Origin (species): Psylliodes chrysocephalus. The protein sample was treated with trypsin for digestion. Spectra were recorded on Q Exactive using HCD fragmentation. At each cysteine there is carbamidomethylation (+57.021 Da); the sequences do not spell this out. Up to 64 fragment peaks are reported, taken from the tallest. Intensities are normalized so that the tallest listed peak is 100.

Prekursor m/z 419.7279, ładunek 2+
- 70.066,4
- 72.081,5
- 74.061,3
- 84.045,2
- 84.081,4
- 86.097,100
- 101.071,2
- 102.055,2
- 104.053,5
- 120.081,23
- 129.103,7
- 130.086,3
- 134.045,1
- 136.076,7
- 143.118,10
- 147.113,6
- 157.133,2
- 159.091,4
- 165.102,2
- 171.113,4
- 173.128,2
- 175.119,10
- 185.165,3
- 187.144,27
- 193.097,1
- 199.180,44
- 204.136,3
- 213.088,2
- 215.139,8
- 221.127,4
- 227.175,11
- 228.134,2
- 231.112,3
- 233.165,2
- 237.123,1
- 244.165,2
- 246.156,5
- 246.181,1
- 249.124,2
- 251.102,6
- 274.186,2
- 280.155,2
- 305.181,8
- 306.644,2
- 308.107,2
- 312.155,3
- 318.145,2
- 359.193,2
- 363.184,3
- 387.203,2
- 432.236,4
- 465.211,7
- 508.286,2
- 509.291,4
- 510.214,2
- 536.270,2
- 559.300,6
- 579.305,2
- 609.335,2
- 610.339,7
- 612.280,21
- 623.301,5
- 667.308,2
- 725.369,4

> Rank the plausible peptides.
IIFCTGK
Confidence: near certain, 99%

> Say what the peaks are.
147.113 [y1], 204.136 [y2], 305.181 [y3], 465.211 [y4], 612.280 [y5], 306.644 [y5(2+)], 725.369 [y6], 363.184 [y6(2+)], 227.175 [b2], 129.103 [y1-H2O], 130.086 [y1-NH3], 199.180 [a2], 308.107 [internal-FC], 74.061 [T immonium], 84.081 [K-NH3 immonium], 86.097 [L/I immonium], 120.081 [F immonium]

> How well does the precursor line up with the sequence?
Theoretical m/z 419.7282; mass error -0.7 ppm.